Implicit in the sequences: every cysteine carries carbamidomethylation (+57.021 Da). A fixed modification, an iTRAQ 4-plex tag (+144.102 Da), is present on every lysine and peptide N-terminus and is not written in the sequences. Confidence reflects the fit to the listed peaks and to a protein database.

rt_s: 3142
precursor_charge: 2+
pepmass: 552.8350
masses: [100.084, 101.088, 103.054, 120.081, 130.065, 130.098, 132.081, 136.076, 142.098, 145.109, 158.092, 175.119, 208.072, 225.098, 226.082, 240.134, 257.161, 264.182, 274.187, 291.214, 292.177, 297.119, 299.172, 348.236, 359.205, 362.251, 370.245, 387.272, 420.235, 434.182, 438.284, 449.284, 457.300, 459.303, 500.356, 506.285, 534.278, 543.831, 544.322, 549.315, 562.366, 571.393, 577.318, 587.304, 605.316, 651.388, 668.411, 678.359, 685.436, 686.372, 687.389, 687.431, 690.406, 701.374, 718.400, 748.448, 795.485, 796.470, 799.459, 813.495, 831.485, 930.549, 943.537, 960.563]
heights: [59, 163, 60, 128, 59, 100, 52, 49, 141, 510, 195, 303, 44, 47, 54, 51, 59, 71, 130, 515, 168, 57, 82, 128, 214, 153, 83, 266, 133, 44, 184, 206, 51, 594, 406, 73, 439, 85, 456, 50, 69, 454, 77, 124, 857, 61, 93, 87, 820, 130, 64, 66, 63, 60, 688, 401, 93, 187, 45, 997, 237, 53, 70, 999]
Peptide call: FQNALLVR, about even, 50%; else FQNALIVR, about even, 50%
Leucine and isoleucine cannot be told apart here.
Peak annotations under the best match: 813.495 y7; 605.316 b4; 685.436 y6; 718.400 b5; 145.109 intact tag; 544.322 precursor-NH3 2+; 571.393 y5; 534.278 b3; 500.356 y4; 175.119 y1; 387.272 y3; 831.485 b6; 158.092 y1-NH3; 796.470 y7-NH3; 292.177 b1; 420.235 b2; 274.187 y2; 120.081 F immonium; 587.304 b4-H2O; 668.411 y6-NH3; 543.831 precursor-H2O 2+; 370.245 y3-NH3; 299.172 internal NAL; 577.318 a4; 506.285 a3; 264.182 a1; 690.406 a5; 701.374 b5-NH3; 257.161 y2-NH3; 930.549 b7

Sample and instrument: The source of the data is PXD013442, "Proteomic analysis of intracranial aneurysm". The sample under study is from Homo sapiens. Sample conditions: material: brain vessel tissue; groups in itraq mix: control and three intracranial aneurysm subgroups (pooled). The proteins underwent trypsin digestion. Precursors were fragmented using HCD; instrument: LTQ Orbitrap.